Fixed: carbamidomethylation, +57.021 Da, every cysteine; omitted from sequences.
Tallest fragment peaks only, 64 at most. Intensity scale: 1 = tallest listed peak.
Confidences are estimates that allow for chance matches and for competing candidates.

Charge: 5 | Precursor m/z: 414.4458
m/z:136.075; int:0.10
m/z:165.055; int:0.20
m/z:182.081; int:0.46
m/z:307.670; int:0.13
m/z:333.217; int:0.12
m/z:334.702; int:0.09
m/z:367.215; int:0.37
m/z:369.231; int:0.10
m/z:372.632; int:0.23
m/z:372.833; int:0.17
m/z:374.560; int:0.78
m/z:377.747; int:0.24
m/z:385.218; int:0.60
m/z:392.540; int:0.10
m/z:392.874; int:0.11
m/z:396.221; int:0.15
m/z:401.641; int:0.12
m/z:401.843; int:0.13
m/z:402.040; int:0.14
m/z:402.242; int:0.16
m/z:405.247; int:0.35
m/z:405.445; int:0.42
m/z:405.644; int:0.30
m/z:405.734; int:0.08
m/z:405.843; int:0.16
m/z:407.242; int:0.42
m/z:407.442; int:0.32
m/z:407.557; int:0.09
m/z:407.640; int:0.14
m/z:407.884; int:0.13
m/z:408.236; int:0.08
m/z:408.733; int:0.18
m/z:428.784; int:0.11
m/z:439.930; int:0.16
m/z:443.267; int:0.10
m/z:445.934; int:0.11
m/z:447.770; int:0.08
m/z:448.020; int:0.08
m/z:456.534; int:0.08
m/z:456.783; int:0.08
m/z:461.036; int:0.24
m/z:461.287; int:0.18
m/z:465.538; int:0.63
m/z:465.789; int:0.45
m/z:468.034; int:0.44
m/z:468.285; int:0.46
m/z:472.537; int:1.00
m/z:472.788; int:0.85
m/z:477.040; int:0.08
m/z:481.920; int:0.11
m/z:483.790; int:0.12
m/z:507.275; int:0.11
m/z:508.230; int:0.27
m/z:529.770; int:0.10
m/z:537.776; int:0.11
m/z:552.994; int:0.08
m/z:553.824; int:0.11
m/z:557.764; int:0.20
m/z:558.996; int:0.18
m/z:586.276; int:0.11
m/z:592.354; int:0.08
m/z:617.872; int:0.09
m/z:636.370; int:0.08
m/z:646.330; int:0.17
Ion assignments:
472.788 → y9-H2O²⁺
182.081 → y1
558.996 → b16³⁺
408.733 → y8-H2O²⁺
553.824 → b10²⁺
445.934 → b12³⁺
136.075 → imm. Y
617.872 → b11²⁺
636.370 → y6
Best candidate: HTKSNAVRIVKTPGGKLVY (prob. 90%)
Mods: none | Molecular formula: C93H158N28O25 | Calculated monoisotopic mass: 2067.1953 Da | Precursor error: -1.3 ppm | Bond coverage: 6 of 18 | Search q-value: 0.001 | From protein: Uncharacterized protein (CHLRE_16g661050v5, A8J8P4) | Protein's organism: Chlamydomonas reinhardtii | Order not shown by the fragments: H1-V10, G14-K16, L17-V18

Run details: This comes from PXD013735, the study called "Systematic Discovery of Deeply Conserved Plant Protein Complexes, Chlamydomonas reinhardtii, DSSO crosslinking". The specimen is from Chlamydomonas reinhardtii. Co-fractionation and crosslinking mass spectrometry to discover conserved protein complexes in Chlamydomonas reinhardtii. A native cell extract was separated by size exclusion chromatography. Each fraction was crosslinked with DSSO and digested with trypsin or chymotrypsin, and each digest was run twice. Digestion protease: chymotrypsin. Acquisition: CID on Orbitrap Fusion Lumos.